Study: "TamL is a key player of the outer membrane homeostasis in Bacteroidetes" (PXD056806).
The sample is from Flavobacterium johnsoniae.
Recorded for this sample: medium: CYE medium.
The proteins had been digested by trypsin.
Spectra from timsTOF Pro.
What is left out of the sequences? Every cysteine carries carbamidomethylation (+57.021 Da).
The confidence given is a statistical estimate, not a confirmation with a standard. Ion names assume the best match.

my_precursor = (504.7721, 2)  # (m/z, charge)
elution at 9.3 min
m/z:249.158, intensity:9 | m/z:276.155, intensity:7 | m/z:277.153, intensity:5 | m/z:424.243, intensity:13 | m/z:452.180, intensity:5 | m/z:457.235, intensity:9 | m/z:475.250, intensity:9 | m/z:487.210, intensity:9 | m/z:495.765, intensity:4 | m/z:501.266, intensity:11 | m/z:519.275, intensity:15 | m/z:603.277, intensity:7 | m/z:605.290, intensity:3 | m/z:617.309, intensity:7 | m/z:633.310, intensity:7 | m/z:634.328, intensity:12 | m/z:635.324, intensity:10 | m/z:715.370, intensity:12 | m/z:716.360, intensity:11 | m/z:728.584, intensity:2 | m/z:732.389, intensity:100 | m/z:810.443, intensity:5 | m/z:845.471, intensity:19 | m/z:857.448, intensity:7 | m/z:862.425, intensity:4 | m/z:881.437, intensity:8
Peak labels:
249.158,a2
276.155,y2
277.153,b2
457.235,internal VNKD
487.210,internal NKDE
495.765,precursor-H2O++
501.266,y4-H2O
519.275,y4
633.310,y5
715.370,b6-H2O
716.360,b6-NH3
732.389,y6
845.471,y7
862.425,b7
Candidate: YLVNKDEK [0.99]
Elemental formula: C45H73N11O15 | Monoisotopic mass: 1007.5288 Da | Matched intensity: 71% | Protein match: Glycoside hydrolase (BKM63_19740, A0A1J7BND2) | Organism: Flavobacterium johnsoniae | Precursor neutral mass: 1007.530 Da